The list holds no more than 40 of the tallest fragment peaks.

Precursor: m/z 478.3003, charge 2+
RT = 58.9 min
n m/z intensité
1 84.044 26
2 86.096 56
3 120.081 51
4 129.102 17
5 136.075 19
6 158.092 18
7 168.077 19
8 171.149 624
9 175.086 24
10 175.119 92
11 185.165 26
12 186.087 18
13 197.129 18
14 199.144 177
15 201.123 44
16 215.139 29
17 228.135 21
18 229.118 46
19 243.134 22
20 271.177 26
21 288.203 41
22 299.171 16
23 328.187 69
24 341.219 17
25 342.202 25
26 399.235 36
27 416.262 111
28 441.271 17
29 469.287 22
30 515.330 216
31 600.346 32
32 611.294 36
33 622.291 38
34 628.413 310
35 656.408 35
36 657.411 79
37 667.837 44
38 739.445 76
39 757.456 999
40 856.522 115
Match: VVELVQLR
Probability: 99%
Mods: none | Elemental formula: C43H78N12O12 | Bonds covered: 7 of 7 | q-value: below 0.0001 | Protein match: Protein LOW PSII ACCUMULATION 1 (KIW84_030999, A0A9D5B016) | Position in protein: 282-289 | Species: Pisum sativum | Measured neutral mass: 954.586 Da
Ion assignments:
84.04  E-18 immonium
86.10  L/I immonium
158.09  y1-17
171.15  a2
175.12  y1
199.14  b2
201.12  int. VE-28
215.14  int. EL-28
228.14  int. VQ
229.12  int. VE
243.13  int. EL
271.18  y2-17
288.20  y2
328.19  b3
341.22  int. LVQ
342.20  int. VEL
399.24  y3-17
416.26  y3
441.27  b4
515.33  y4
628.41  y5
739.45  y6-18
757.46  y6
856.52  y7

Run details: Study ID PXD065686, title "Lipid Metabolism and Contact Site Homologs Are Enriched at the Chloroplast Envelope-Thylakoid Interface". organism=Lathyrus oleraceus. Sample conditions: material: chloroplast membrane fraction; extract: sucrose gradient membrane fraction, in-gel tryptic digest. Digestion: trypsin. MS used: Orbitrap Eclipse.